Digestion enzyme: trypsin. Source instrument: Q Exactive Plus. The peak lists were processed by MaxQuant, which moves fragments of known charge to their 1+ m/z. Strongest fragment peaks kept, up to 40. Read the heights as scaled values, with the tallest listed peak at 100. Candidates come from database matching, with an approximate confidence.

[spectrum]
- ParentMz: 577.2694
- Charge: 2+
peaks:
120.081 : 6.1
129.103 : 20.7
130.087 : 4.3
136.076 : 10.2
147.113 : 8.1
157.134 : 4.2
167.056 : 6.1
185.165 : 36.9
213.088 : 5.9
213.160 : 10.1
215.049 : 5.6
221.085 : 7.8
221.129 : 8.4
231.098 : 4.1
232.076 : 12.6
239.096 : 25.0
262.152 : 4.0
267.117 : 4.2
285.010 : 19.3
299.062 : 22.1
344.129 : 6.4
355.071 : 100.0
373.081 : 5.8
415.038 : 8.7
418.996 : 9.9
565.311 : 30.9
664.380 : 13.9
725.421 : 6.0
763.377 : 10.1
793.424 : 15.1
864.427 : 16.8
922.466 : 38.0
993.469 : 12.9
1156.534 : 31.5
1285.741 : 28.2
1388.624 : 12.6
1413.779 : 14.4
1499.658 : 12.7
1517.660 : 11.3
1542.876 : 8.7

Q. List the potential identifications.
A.
1. AC(+57.02)EEVGFVSR (almost certain, 99%)

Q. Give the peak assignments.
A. y2 +SR 262.152 | y5 +GFV 565.311 | y6 +V 664.380 | y7 +E 793.424 | y8 +E 922.466 | b2 +AC(+57.02) 232.076 | imm F 120.081

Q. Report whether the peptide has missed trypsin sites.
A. No site was missed.

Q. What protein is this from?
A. Bifunctional protein FolD (folD, A0A427KPL3), residues 57 to 66.

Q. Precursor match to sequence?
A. The m/z calculates to 577.2690, so the error is +0.8 ppm.

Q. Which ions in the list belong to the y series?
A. y2, y5, y6, y7 and y8.